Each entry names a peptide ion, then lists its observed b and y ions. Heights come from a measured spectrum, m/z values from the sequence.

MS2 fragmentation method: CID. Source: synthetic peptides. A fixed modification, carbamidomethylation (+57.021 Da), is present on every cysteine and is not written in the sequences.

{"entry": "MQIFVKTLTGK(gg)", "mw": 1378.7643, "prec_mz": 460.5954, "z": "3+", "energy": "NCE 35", "ions": [[210.116, 0.02, "y3^2"], [260.106, 0.52, "b2"], [261.156, 0.29, "y1"], [266.658, 0.01, "y4^2"], [317.182, 0.01, "y5^2"], [318.177, 0.25, "y2"], [373.190, 0.17, "b3"], [374.215, 0.05, "b6^2"], [381.229, 0.06, "y6^2"], [419.225, 0.30, "y3"], [424.739, 0.04, "b7^2"], [430.764, 0.12, "y7^2"], [481.281, 0.02, "b8^2"], [504.298, 0.73, "y8^2"], [520.259, 0.04, "b4"], [532.309, 0.21, "y4"], [560.315, 1.00, "b10^2"], [619.327, 0.15, "b5"], [624.869, 0.23, "y10^2"], [633.357, 0.70, "y5"], [747.422, 0.03, "b6"], [761.452, 0.07, "y6"], [848.470, 0.02, "b7"], [860.520, 0.10, "y7"], [961.554, 0.02, "b8"], [1007.588, 0.02, "y8"]]}

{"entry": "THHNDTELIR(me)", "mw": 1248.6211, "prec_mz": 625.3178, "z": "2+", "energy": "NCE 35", "ions": [[189.135, 0.02, "y1"], [239.114, 0.32, "b2"], [302.219, 0.01, "y2"], [376.173, 0.08, "b3"], [415.303, 0.03, "y3"], [474.712, 0.01, "b8^2"], [490.216, 0.03, "b4"], [506.265, 1.00, "y8^2"], [544.345, 0.01, "y4"], [574.794, 0.10, "y9^2"], [605.243, 0.07, "b5"], [645.393, 0.13, "y5"], [760.420, 0.09, "y6"], [835.333, 0.02, "b7"], [874.463, 0.34, "y7"], [948.417, 0.02, "b8"], [1011.522, 0.92, "y8"], [1061.501, 0.05, "b9"]]}

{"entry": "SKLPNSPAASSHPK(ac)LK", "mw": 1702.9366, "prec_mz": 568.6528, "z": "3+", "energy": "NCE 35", "ions": [[216.134, 0.19, "b2"], [329.218, 0.24, "b3"], [419.743, 0.01, "y7^2"], [455.261, 0.02, "y8^2"], [527.355, 0.13, "y4"], [539.306, 0.06, "y10^2"], [582.822, 0.05, "y11^2"], [589.302, 0.07, "b12^2"], [639.844, 0.03, "y12^2"], [664.414, 0.03, "y5"], [688.370, 0.99, "y13^2"], [744.912, 1.00, "y14^2"], [751.446, 0.02, "y6"], [779.423, 0.06, "b15^2"], [838.478, 0.03, "y7"], [909.515, 0.01, "y8"], [1077.605, 0.03, "y10"]]}

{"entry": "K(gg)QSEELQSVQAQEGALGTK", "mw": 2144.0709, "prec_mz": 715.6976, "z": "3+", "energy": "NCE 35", "ions": [[248.160, 0.03, "y2"], [273.666, 0.01, "y6^2"], [305.182, 0.27, "y3"], [371.204, 0.09, "b2"], [402.217, 0.03, "y8^2"], [415.206, 0.04, "b6^2"], [418.266, 0.25, "y4"], [437.735, 0.04, "y9^2"], [458.236, 0.04, "b3"], [479.235, 0.13, "b7^2"], [489.303, 0.13, "y5"], [501.764, 0.17, "y10^2"], [522.751, 0.17, "b8^2"], [546.325, 0.80, "y6"], [551.299, 0.11, "y11^2"], [572.286, 0.46, "b9^2"], [587.278, 0.14, "b4"], [594.815, 0.14, "y12^2"], [636.315, 0.36, "b10^2"], [658.844, 0.11, "y13^2"], [671.833, 0.73, "b11^2"], [675.367, 0.39, "y7"], [716.321, 0.01, "b5"], [735.863, 0.26, "b12^2"], [779.907, 0.03, "y15^2"], [800.384, 0.54, "b13^2"], [803.426, 0.52, "y8"], [829.405, 0.34, "b6"], [844.429, 0.03, "y16^2"], [864.413, 0.24, "b15^2"], [874.463, 0.74, "y9"], [887.945, 0.05, "y17^2"], [920.955, 0.53, "b16^2"], [949.466, 0.10, "b17^2"], [951.974, 0.01, "y18^2"], [957.464, 0.23, "b7"], [999.990, 0.20, "b18^2"], [1002.521, 1.00, "y10"], [1044.496, 0.10, "b8"], [1101.590, 0.07, "y11"], [1143.564, 0.17, "b9"], [1188.622, 0.08, "y12"], [1271.623, 0.02, "b10"], [1342.660, 0.03, "b11"]]}

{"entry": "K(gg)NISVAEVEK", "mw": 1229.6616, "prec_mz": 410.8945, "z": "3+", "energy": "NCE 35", "ions": [[147.113, 0.07, "y1"], [235.640, 0.07, "b3^2"], [252.637, 0.04, "y4^2"], [276.155, 0.04, "y2"], [279.156, 0.45, "b4^2"], [288.155, 0.37, "y5^2"], [328.690, 0.17, "b5^2"], [337.690, 0.29, "y6^2"], [357.188, 0.29, "b2"], [364.208, 0.18, "b6^2"], [375.224, 0.17, "y3"], [381.206, 0.49, "y7^2"], [428.730, 0.06, "b7^2"], [437.748, 0.08, "y8^2"], [470.272, 0.41, "b3"], [478.264, 0.08, "b8^2"], [494.769, 0.14, "y9^2"], [504.266, 0.33, "y4"], [542.785, 0.13, "b9^2"], [557.304, 0.88, "b4"], [575.304, 1.00, "y5"], [656.373, 0.20, "b5"], [674.372, 0.60, "y6"], [727.410, 0.02, "b6"], [761.404, 0.22, "y7"]]}

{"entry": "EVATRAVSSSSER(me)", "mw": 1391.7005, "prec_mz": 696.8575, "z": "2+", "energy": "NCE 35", "ions": [[229.118, 0.02, "b2"], [318.177, 0.02, "y2"], [383.190, 0.04, "y7^2"], [405.209, 0.03, "y3"], [451.241, 0.01, "b9^2"], [492.241, 0.06, "y4"], [496.760, 0.04, "y9^2"], [538.273, 0.09, "b11^2"], [547.283, 0.05, "y10^2"], [557.304, 0.11, "b5"], [579.273, 0.07, "y5"], [582.802, 0.08, "y11^2"], [602.794, 0.01, "b12^2"], [628.341, 0.04, "b6"], [632.336, 1.00, "y12^2"], [666.305, 0.43, "y6"], [727.410, 0.10, "b7"], [765.374, 0.14, "y7"], [814.442, 0.05, "b8"], [836.411, 0.48, "y8"], [901.474, 0.06, "b9"], [988.506, 0.04, "b10"], [1075.538, 0.07, "b11"], [1204.580, 0.55, "b12"], [1263.665, 0.01, "y12"]]}

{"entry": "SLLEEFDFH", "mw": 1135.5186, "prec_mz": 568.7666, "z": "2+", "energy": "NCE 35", "ions": [[201.123, 0.31, "b2"], [283.124, 0.02, "y4^2"], [303.145, 0.19, "y2"], [314.207, 0.27, "b3"], [418.172, 0.20, "y3"], [443.250, 0.23, "b4"], [468.709, 1.00, "y7^2"], [525.251, 0.18, "y8^2"], [694.283, 0.48, "y5"], [719.361, 0.08, "b6"], [823.326, 0.68, "y6"], [834.388, 0.09, "b7"], [936.410, 0.85, "y7"], [981.456, 0.02, "b8"]]}

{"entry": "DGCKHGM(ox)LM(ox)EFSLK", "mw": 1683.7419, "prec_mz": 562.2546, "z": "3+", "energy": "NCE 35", "ions": [[333.086, 0.22, "b3"], [347.229, 0.11, "y3"], [401.652, 0.11, "b7^2"], [442.233, 0.11, "y7^2"], [458.194, 0.11, "b8^2"], [494.297, 0.44, "y4"], [531.712, 0.22, "b9^2"], [544.262, 1.00, "y9^2"], [596.233, 0.22, "b10^2"], [612.791, 0.44, "y10^2"], [623.340, 0.33, "y5"], [655.262, 0.11, "b6"], [669.767, 0.22, "b11^2"], [676.839, 0.56, "y11^2"], [713.283, 0.22, "b12^2"], [756.854, 0.33, "y12^2"], [769.825, 0.33, "b13^2"], [770.375, 0.67, "y6"], [883.459, 0.33, "y7"]]}